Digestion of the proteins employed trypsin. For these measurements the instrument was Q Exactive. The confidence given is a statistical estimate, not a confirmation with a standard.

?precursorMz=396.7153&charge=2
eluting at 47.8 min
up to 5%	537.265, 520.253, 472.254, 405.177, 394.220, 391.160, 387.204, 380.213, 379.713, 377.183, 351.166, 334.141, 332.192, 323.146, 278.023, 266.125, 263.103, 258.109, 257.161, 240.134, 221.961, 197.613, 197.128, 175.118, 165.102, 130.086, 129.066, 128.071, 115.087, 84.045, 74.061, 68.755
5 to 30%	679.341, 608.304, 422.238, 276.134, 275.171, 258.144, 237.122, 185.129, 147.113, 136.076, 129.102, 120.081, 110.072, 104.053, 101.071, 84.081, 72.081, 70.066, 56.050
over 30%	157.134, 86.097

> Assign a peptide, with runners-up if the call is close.
LAADFQK (prob. 99%)

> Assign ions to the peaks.
147.113 y_1, 275.171 y_2, 422.238 y_3, 537.265 y_4, 608.304 y_5, 679.341 y_6, 185.129 b_2, 129.102 y_1-H2O, 130.086 y_1-NH3, 257.161 y_2-H2O, 258.144 y_2-NH3, 157.134 a_2, 258.109 internal AAD, 263.103 internal DF, 276.134 internal FQ, 334.141 internal ADF, 391.160 internal DFQ, 405.177 internal AADF, 84.045 Q-NH3 immonium, 84.081 K-NH3 immonium, 86.097 L/I immonium, 101.071 Q immonium, 120.081 F immonium

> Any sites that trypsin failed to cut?
It has none.

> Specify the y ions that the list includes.
y1, y2, y3, y4, y5 and y6.

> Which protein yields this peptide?
E3 UFM1-protein ligase 1 homolog (Ufl1, Q9VI55), residues 11 to 17.